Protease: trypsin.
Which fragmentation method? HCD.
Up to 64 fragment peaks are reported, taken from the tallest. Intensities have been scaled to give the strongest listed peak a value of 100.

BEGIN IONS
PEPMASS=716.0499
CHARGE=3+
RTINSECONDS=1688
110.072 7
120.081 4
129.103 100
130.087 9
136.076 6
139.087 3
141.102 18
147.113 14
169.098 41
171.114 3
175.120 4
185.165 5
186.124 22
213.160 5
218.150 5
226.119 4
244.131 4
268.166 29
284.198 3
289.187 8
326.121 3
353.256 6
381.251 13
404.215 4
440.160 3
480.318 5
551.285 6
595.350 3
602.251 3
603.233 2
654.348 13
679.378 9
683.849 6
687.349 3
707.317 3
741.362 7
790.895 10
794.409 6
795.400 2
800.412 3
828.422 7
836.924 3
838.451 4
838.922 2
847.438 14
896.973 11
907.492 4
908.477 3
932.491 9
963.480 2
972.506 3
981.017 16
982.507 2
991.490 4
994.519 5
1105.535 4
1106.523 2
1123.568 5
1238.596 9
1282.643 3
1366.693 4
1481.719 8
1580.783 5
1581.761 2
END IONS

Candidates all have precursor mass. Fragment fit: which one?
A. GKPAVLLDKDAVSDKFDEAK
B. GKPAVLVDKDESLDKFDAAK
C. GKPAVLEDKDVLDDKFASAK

B, peptide GKPAVLVDKDESLDKFDAAK. b and y ions matched: 9 for A, 22 for B and 10 for C.

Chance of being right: 99%
Annotation: y1 +K at 147.113; y2 +A at 218.150; y3 +A at 289.187; y4 +D at 404.215; y5 +F at 551.285; y6 +K at 679.378; y7 +D at 794.409; y8 +L at 907.492; y9 +S at 994.519; y10 +E at 1123.568; y11 +D at 1238.596; y12 +K at 1366.693; y12^2+ at 683.849; y13 +D at 1481.719; y13^2+ at 741.362; y14 +V at 1580.783; y14^2+ at 790.895; y15^2+ +L at 847.438; y16^2+ +V at 896.973; y17^2+ +A at 932.491; y18^2+ +P at 981.017; y18^3+ at 654.348; b2 +GK at 186.124; y1-18 at 129.103; y1-17 at 130.087; y15-17^2+ at 838.922; y18-17^2+ at 972.506; b2-17 at 169.098; AV internal at 171.114; VL-28 internal at 185.165; VL internal at 213.160; DK internal at 244.131; PAV internal at 268.166; AVL internal at 284.198; PAVL internal at 381.251; PAVLV internal at 480.318; PAVLVD internal at 595.350; immonium F at 120.081